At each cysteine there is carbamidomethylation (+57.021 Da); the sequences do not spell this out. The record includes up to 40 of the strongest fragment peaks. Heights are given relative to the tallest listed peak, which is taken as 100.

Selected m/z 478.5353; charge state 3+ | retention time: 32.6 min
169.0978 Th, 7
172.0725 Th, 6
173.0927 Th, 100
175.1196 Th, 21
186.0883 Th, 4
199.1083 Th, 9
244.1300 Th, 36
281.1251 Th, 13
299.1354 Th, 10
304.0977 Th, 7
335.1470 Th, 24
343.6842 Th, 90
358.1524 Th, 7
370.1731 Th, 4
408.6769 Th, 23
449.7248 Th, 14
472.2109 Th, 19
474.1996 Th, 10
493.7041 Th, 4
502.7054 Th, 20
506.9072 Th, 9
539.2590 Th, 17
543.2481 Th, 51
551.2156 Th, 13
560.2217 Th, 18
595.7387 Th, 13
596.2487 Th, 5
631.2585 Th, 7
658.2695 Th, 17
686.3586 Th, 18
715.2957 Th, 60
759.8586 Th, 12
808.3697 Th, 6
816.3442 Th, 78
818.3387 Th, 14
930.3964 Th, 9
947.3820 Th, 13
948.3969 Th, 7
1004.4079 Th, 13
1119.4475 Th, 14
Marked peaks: y1 = 175.1196 | y2 = 335.1470 | y3 = 472.2109 | y4 = 543.2481 | y5 = 658.2695 | y6 = 715.2957 | y6²⁺ = 358.1524 | y7 = 816.3442 | y7²⁺ = 408.6769 | y8 = 947.3820 | y8²⁺ = 474.1996 | y9 = 1004.4079 | y9²⁺ = 502.7054 | y10²⁺ = 560.2217 | y11²⁺ = 595.7387 | y12²⁺ = 631.2585 | b2 = 173.0927 | b3 = 244.1300 | y9-H2O²⁺ = 493.7041 | y10-H2O²⁺ = 551.2156 | internal N(+0.98)GM = 304.0977
Rank 1: TAAAN(+0.98)GMTGDAHCR (0.99)
PTMs: deamidation on N5; Elemental formula: C54H88N20O22S2; Intensity explained: 67%; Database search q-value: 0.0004; Taxon: Ruegeria pomeroyi; Stretches of unproven order: T1-A2

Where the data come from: The study covers Alteromonas macleodii and Ruegeria pomeroyi DSS-3. The sample: strain: DSS-3; material: cells; medium: acetate. The peptides come from proteins digested with trypsin. The data come from Orbitrap Fusion.